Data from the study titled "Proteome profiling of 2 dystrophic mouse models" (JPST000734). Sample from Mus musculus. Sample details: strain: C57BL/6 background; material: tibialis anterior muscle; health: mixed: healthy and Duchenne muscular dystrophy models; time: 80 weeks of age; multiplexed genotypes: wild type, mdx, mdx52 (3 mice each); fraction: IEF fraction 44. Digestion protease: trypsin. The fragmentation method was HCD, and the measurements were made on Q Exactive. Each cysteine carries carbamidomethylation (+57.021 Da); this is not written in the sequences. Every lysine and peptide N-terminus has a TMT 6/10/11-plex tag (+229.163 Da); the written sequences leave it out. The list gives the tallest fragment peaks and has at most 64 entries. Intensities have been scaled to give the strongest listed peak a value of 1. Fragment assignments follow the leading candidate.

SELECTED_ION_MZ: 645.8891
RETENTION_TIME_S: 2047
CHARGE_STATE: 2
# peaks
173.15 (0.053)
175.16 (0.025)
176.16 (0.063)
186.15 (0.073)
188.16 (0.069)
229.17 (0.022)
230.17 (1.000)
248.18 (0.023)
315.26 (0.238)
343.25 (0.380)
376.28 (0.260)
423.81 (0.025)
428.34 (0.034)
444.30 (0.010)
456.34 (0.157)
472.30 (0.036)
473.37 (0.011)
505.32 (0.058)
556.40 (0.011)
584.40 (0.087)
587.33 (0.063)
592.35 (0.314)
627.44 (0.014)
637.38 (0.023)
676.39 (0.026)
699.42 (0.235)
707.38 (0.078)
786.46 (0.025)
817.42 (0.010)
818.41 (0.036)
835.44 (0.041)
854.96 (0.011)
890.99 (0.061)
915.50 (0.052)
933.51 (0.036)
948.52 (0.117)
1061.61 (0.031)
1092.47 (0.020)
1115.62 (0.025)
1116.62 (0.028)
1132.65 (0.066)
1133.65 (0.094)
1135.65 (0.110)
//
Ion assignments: no assignments
Assignment: no reliable match